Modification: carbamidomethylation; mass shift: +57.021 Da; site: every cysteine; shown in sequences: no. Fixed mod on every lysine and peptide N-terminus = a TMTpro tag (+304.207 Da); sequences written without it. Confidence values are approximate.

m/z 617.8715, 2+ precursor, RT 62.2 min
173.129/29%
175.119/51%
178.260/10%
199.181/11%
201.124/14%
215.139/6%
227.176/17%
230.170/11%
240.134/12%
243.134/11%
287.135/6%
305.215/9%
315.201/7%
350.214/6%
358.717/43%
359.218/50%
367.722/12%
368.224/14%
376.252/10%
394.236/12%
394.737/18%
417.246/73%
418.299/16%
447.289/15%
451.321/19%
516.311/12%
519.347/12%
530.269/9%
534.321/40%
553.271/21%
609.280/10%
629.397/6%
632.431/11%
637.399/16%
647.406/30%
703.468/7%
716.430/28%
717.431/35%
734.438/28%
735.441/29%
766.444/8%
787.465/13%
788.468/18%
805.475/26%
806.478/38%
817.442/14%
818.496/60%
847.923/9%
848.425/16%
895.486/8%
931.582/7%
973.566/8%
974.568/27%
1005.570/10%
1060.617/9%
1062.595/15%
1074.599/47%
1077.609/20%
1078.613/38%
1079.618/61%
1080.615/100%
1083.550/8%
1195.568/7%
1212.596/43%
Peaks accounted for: 175.119 y1+ +R, 417.246 y3+ +IE, 817.442 y7+, 418.299 b1+ +L, 519.347 b2+ +T, 632.431 b3+ +L, 703.468 b4+ +A, 818.496 b5+ +D, 931.582 b6+ +I, 1060.617 b7+ +E, 287.135 y2-NH3+, 305.215 tag ion
Match: LTLADIER
Conf.: firm, 99%
Runners-up: none found
Elemental formula: C48[13C]7H96N12[15N]2O17
Calculated mass: 1233.7253 Da
Bonds covered: 7 of 7
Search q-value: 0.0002
Organism: Mus musculus
Stretches of unproven order: none

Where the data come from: The sample was sourced from Mus musculus. Conditions of this sample: material: heart. Enzyme used for proteolysis: trypsin. Measured on Orbitrap Fusion Lumos (HCD).